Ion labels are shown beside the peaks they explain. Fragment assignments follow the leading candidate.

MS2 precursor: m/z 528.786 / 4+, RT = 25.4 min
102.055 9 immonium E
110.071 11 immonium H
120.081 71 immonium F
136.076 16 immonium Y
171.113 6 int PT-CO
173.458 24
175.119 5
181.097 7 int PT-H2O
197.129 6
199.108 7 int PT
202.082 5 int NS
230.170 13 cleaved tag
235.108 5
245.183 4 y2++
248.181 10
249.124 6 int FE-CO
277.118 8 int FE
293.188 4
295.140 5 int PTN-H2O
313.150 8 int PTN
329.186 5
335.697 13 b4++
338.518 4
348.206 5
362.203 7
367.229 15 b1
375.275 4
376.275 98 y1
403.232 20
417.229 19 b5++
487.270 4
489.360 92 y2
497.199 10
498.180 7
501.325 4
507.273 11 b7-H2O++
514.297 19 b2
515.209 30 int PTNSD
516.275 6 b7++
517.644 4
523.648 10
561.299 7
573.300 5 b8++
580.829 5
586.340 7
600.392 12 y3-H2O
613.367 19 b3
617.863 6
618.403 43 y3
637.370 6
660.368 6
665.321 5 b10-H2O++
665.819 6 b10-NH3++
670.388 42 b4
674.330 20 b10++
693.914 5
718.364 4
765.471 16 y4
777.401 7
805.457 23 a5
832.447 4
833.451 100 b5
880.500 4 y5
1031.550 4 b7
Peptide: (tmt)-HFVGYPTNSDFELK(tmt)
ID confidence: 0.99
Close rivals: none
Elemental formula: C93[13C]8H148N20[15N]2O27; Calculated monoisotopic mass: 2111.1093 Da; Species: Homo sapiens

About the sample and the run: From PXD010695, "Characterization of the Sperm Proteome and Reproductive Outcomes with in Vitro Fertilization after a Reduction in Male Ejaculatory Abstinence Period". Species sampled: Homo sapiens. Conditions of this sample: material: sperm from semen; clinical group: normal. Digest: trypsin. The measurements used Orbitrap Fusion as the mass spectrometer and HCD for fragmentation.